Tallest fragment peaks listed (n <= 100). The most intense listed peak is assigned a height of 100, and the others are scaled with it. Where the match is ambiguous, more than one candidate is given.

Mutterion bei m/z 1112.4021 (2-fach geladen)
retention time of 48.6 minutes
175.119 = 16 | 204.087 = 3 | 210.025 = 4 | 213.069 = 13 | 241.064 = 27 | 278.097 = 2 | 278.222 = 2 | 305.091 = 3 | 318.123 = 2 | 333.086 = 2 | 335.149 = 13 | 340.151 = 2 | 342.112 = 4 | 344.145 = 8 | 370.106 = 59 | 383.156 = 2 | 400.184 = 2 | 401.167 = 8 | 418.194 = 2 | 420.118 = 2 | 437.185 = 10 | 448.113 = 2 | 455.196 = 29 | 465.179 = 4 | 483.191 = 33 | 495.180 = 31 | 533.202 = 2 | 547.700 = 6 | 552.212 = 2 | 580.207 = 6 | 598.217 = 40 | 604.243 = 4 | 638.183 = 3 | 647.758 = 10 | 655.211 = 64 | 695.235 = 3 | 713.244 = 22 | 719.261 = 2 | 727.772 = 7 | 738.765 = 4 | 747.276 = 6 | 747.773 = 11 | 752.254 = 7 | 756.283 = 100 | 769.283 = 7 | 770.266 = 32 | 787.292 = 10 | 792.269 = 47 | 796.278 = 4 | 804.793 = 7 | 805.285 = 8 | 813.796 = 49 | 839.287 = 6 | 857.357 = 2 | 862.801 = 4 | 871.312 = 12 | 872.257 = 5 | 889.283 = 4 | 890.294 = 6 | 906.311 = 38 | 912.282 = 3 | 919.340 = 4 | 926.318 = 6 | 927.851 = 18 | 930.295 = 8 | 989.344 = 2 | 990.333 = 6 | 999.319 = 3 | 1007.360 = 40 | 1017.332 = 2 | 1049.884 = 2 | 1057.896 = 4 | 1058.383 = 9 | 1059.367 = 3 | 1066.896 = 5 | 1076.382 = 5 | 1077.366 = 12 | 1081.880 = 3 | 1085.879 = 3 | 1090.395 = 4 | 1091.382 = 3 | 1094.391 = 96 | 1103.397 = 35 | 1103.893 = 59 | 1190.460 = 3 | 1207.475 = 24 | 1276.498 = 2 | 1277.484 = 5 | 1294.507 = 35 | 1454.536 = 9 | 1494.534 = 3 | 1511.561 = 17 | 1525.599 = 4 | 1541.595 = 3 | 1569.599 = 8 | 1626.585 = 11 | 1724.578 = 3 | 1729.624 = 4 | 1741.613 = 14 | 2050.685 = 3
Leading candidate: C[Pyro-carbamidomethyl]PELDDGC[Carbamidomethyl]SLSTNHC[Carbamidomethyl]C[Carbamidomethyl]C[Carbamidomethyl]R
Estimated confidence: 0.75
Alternative assignments: nothing close
Measured neutral mass: 2222.790 Da
Identified fragments:
175.12,y1
213.07,a2
241.06,b2
305.09,internal-GC[Carbamidomethyl]S
318.12,y2-NH3
333.09,internal-DGC[Carbamidomethyl]
335.15,y2
342.11,a3
344.15,internal-LDD
370.11,b3
401.17,internal-LDDG
420.12,internal-DGC[Carbamidomethyl]S
448.11,internal-DDGC[Carbamidomethyl]
455.20,a4
465.18,b4-H2O
483.19,b4
495.18,y3
580.21,b5-H2O
598.22,b5
604.24,y9^2
638.18,y4-NH3
647.76,y10^2
655.21,y4
695.24,b6-H2O
713.24,b6
719.26,y11-NH3^2
727.77,y11^2
747.28,y12-H2O^2
747.77,y12-NH3^2
752.25,b7-H2O
756.28,y12^2
770.27,b7
792.27,y5
804.79,y13-H2O^2
805.29,y13-NH3^2
813.80,y13^2
862.80,y14-NH3^2
871.31,y14^2
889.28,y6-NH3
906.31,y6
912.28,b8-H2O
919.34,y15-NH3^2
927.85,y15^2
930.30,b8
989.34,y7-H2O
990.33,y7-NH3
999.32,b9-H2O
1007.36,y7
1017.33,b9
1076.38,y8-H2O
1077.37,y8-NH3
1094.39,y8
1103.40,precursor-H2O^2
1103.89,precursor-NH3^2
1190.46,y9-NH3
1207.48,y9
1276.50,y10-H2O
1277.48,y10-NH3
1294.51,y10
1454.54,y11
1494.53,y12-NH3
1511.56,y12
1541.60,a14
1569.60,b14
1626.59,y13
1724.58,y14-NH3
1729.62,b15
1741.61,y14

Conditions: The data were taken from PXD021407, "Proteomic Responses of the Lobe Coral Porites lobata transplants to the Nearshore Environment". The sample comes from Porites lobata. Sample details: material: coral fragment; extract: host S9 post-mitochondrial protein fraction, tryptic digest. The protease here was trypsin. Recorded with HCD fragmentation (instrument: Q Exactive).